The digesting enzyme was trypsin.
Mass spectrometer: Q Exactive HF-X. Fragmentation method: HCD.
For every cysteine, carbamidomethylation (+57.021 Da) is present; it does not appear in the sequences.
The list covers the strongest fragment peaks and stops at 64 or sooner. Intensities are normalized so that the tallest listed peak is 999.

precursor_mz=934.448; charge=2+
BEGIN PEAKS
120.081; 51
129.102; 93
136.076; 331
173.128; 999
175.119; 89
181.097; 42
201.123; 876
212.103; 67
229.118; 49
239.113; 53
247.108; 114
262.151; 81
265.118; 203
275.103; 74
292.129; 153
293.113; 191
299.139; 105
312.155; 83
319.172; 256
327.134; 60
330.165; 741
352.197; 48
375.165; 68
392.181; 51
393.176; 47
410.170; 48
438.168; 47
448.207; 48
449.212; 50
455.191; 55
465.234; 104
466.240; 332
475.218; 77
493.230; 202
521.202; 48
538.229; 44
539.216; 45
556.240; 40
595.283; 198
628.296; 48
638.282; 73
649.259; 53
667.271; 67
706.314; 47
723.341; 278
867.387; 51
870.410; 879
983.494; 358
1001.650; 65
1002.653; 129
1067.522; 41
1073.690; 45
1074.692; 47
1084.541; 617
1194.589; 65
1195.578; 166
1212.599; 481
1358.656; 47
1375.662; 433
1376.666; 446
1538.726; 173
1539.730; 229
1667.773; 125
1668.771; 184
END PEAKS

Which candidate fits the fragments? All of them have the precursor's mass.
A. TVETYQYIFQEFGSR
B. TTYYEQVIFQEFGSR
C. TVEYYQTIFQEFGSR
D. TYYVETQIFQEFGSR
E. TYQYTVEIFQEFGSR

TVEYYQTIFQEFGSR, option C. Looking at matched b and y ions, we get 12 for A, 8 for B, 16 for C, 10 for D and 11 for E.

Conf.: 0.99
Annotated peaks: 120.081 imm(F); 136.076 imm(Y); 173.128 a2; 175.119 y1; 201.123 b2; 229.118 internal VE; 262.151 y2; 265.118 internal EY-CO; 275.103 internal EY-H2O; 292.129 internal YQ; 293.113 internal EY; 299.139 internal YY-CO; 312.155 b3-H2O; 319.172 y3; 327.134 internal YY; 330.165 b3; 375.165 internal YQT-H2O; 392.181 internal VEY; 393.176 internal YQT; 449.212 y4-NH3; 455.191 internal YYQ; 465.234 a4; 466.240 y4; 475.218 b4-H2O; 493.230 b4; 556.240 internal YYQT; 595.283 y5; 638.282 b5-H2O; 706.314 y6-NH3; 723.341 y6; 867.387 b7-H2O; 870.410 y7; 983.494 y8; 1067.522 y9-NH3; 1084.541 y9; 1194.589 y10-H2O; 1195.578 y10-NH3; 1212.599 y10; 1375.662 y11; 1376.666 y11 isotope; 1538.726 y12; 1539.730 y12 isotope; 1667.773 y13; 1668.771 y13 isotope